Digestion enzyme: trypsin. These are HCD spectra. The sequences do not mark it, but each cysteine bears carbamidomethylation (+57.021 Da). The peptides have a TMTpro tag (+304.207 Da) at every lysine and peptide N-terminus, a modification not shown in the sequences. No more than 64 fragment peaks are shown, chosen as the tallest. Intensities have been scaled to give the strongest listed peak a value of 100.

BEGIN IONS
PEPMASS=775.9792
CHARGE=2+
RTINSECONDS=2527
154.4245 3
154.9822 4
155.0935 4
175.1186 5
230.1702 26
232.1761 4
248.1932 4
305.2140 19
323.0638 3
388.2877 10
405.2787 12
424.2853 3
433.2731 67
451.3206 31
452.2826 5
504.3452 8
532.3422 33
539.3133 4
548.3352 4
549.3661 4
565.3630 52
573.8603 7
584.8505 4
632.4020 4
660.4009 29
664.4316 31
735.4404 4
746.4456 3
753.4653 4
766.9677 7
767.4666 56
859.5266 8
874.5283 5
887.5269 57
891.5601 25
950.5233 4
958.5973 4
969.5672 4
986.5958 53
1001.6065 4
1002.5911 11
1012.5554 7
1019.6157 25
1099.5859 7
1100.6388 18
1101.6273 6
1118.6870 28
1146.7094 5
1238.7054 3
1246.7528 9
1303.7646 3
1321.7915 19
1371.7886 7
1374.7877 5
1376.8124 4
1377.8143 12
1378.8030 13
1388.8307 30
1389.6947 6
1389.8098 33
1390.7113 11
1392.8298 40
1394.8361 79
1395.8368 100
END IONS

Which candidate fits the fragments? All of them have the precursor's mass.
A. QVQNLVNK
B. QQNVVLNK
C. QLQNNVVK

A, i.e. QVQNLVNK.

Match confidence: 0.99
Peak assignments:
- 433.2731: b1
- 887.5269: b5
- 767.4666: parent-NH3++
- 986.5958: b6
- 565.3630: y2
- 532.3422: b2
- 664.4316: y3
- 451.3206: y1
- 660.4009: b3
- 1118.6870: y7
- 1019.6157: y6
- 891.5601: y5
- 305.2140: intact tag
- 1100.6388: b7
- 405.2787: a1
- 1002.5911: y6-NH3
- 504.3452: a2
- 859.5266: a5
- 766.9677: parent-H2O++
- 874.5283: y5-NH3
- 632.4020: a3
- 969.5672: b6-NH3
- 548.3352: y2-NH3
- 958.5973: a6